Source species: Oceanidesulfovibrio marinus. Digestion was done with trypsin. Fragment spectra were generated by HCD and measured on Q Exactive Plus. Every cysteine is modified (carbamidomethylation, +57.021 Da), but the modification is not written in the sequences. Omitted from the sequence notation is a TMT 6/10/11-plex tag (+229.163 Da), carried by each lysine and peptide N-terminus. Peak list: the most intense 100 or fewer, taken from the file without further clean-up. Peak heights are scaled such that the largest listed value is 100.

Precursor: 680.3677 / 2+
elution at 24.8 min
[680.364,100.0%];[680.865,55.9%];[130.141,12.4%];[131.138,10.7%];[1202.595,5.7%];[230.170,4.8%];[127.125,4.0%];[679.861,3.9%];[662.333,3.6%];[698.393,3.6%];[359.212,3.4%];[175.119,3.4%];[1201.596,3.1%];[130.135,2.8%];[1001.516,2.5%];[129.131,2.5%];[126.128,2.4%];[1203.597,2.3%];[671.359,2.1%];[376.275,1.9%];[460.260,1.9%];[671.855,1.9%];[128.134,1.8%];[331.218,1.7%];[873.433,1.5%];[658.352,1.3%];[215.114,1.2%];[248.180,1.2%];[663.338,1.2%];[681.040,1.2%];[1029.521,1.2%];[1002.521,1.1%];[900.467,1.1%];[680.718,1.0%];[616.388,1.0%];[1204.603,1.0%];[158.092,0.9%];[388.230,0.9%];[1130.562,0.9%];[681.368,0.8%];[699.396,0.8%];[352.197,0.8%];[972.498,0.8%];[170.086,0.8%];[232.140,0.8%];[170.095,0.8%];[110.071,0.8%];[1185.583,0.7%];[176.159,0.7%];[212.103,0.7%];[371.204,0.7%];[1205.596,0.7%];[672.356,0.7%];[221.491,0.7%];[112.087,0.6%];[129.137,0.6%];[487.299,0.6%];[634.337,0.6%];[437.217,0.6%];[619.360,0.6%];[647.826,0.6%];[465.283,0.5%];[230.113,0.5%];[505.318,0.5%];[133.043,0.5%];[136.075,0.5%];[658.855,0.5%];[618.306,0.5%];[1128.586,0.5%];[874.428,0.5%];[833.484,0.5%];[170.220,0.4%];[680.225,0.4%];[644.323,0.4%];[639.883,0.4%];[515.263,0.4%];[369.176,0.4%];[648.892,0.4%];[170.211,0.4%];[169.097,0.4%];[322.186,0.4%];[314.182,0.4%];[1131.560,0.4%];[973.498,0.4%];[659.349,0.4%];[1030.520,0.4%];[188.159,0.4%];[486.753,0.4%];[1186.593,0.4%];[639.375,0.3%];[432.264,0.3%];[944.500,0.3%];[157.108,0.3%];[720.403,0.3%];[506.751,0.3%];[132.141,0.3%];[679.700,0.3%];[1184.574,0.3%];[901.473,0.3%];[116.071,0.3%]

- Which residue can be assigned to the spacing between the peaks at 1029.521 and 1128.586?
  With a residue mass of 99.068, valine (V) matches the gap of 99.065.

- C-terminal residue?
  Residue: arginine (R).

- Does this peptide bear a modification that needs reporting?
  Yes. The peptide carries the following: oxidation on W3.

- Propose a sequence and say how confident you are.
  #1 ETW[Oxidation]PNVGVGR (probable, 90%)

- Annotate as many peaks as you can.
  112.09: immonium R-NH3; 126.13: reporter; 127.13: reporter; 128.13: reporter; 129.13: reporter; 129.14: reporter; 130.14: reporter; 130.14: reporter; 131.14: reporter; 132.14: reporter 13C; 157.11: y1-H2O; 158.09: y1-NH3; 175.12: y1; 212.10: int(PN); 215.11: y2-NH3; 230.17: whole tag; 232.14: y2; 314.18: y3-NH3; 331.22: a1; 359.21: b1; 371.20: y4-NH3; 388.23: y4; 432.26: a2; 460.26: b2; 487.30: y5; 634.34: a3; 644.32: b3-H2O; 662.33: b3; 663.34: b3 13C; 671.36: p-H2O^2; 671.86: p-H2O^2 13C; 672.36: p-H2O^2 13C2; 680.36: p^2; 680.87: p^2 13C; 681.37: p^2 13C2; 698.39: y7; 699.40: y7 13C; 873.43: b5; 900.47: y8; 901.47: y8 13C; 944.50: a6; 972.50: b6; 973.50: b6 13C; 1001.52: y9; 1002.52: y9 13C; 1029.52: b7; 1030.52: b7 13C; 1128.59: b8

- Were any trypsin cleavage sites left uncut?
  None were missed.